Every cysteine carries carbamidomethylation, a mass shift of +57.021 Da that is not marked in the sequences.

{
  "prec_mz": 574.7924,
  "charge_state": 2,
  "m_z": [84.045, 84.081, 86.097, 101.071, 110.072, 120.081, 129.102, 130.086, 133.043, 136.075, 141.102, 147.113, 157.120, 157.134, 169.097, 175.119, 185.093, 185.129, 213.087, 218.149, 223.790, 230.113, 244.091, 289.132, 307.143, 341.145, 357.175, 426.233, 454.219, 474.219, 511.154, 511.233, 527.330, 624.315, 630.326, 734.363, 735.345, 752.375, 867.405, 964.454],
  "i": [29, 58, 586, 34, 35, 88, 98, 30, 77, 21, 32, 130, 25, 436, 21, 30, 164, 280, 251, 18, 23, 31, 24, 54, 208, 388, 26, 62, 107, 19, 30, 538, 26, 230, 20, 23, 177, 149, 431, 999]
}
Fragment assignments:
ion	m/z
y(1) +K	147.113
y(2) +C	307.143
y(4) +GF	511.233
y(5) +I	624.315
y(6) +Q	752.375
y(7) +D	867.405
y(8) +P	964.454
b(2) +IA	185.129
y(1)-H2O	129.102
y(1)-NH3	130.086
y(2)-H2O	289.132
y(6)-NH3	735.345
y(8)-NH3++	474.219
a(2)	157.134
int AP-CO	141.102
int AP	169.097
int PD-CO	185.093
int PD	213.087
int DQ	244.091
int PDQ	341.145
int DQI	357.175
imm. Q-NH3	84.045
imm. K-NH3	84.081
imm. L/I	86.097
imm. Q	101.071
imm. F	120.081
imm. C(cam)	133.043
Top hit: IAPDQIGFCK [almost certain]
Mods: only the fixed ones
Monoisotopic mass: 1147.5696 Da
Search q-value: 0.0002
Neutral mass: 1147.570 Da
Termini: one end was not made by the enzyme

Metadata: The sample analysed here came from Verticillium dahliae JR2. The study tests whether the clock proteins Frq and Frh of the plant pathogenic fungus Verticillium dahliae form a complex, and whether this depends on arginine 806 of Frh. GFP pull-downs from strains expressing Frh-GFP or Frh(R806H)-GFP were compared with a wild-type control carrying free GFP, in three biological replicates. Experimental condition: strain: JR2; material: mycelium; medium: simulated xylem medium; time: 2 days; extract: GFP pull-down eluate. Digestion: trypsin. Measured on Q Exactive HF. Note that fragments of known charge are reported as if singly charged.